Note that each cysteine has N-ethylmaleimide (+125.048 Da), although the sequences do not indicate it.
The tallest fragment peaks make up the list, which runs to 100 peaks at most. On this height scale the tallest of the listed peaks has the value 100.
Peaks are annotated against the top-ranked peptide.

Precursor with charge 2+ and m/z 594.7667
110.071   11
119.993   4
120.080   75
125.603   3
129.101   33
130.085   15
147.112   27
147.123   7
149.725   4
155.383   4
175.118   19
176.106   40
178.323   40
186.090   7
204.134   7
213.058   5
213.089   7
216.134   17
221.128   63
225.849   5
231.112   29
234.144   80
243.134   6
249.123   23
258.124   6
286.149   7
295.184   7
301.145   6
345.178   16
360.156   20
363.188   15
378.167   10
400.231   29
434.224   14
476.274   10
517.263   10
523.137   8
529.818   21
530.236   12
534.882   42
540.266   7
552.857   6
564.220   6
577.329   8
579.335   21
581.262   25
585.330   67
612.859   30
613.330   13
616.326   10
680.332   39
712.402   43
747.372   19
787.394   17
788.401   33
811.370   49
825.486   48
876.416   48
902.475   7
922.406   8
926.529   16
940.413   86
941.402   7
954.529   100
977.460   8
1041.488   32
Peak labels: 147.112 = y1 +K | 204.134 = y2 +G | 434.224 = y4 +TE | 581.262 = y5 +M[+15.9949] | 680.332 = y6 +V | 811.370 = y7 +M | 940.413 = y8 +E | 249.123 = b2 +FT | 378.167 = b3 +E | 129.101 = y1-H2O | 130.085 = y1-NH3 | 517.263 = y5-CH4SO | 747.372 = y7-CH4SO | 876.416 = y8-CH4SO | 922.406 = y8-H2O | 977.460 = y9-CH4SO | 231.112 = b2-H2O | 360.156 = b3-H2O | 221.128 = a2 | 120.080 = imm F
Best hit: FTEMVM[+15.9949]TEGK [99%]
Elemental formula: C50H81N11O18S2; Precursor mass error: -1.2 ppm; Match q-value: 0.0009; Precursor neutral mass: 1187.519 Da

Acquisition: The study's record names Yarrowia lipolytica and Rhodotorula toruloides. Conditions of this sample: strain: IFO0880; material: cells; method: label-free data-dependent acquisition, Orbitrap Fusion Lumos. The digesting enzyme was trypsin. Ion dissociation was performed by HCD.